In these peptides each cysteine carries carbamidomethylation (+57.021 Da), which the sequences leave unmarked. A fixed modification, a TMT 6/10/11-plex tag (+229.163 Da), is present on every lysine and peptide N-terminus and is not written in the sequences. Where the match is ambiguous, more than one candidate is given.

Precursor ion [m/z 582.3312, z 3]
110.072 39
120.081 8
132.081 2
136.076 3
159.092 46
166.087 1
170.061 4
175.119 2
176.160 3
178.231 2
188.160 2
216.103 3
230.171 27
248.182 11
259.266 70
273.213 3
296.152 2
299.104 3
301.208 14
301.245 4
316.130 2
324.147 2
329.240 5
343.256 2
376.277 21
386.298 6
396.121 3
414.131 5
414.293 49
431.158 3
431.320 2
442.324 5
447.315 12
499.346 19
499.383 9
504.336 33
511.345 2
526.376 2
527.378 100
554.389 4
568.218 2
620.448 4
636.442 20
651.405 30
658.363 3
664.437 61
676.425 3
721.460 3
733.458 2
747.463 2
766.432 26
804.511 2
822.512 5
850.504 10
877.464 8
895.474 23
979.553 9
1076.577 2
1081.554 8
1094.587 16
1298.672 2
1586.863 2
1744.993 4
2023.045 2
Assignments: 110.07 immonium H; 120.08 immonium F; 159.09 immonium W; 230.17 intact tag; 273.21 a1; 296.15 internal-HW-CO; 301.21 b1; 316.13 internal-WE; 324.15 internal-HW; 376.28 y1; 386.30 a2; 414.29 b2; 431.16 internal-WED; 447.32 y2; 499.38 a3; 504.34 y3; 527.38 b3; 568.22 internal-HWED; 636.44 a4; 651.41 y4; 664.44 b4; 766.43 y5; 877.46 y6-H2O; 895.47 y6; 979.55 b6; 1076.58 b7-H2O; 1081.55 y7; 1094.59 b7; 1298.67 b9; 1744.99 parent
Peptide: ALLHWEDFGAK
P(correct): 99%
Modified residues: only the fixed ones
Formula: C77[13C]8H127N17[15N]2O20
Monoisotopic mass: 1743.9714 Da
Precursor mass error: +0.2 ppm
Intensity explained: 75%
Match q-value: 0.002
Measured neutral mass: 1743.972 Da
Cleavage: one end was not made by the enzyme
Order not fixed by the main ion series: none

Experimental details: Taxonomy: Bacillus subtilis PY79. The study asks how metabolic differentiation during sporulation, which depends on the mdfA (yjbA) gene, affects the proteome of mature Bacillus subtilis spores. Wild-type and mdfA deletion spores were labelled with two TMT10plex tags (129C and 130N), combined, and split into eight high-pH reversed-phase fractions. The sample: strain: PY79; material: mature spores; extract: high pH reversed-phase peptide fraction; fraction: 6. Protein cleavage by trypsin. The instrument used was Orbitrap Fusion.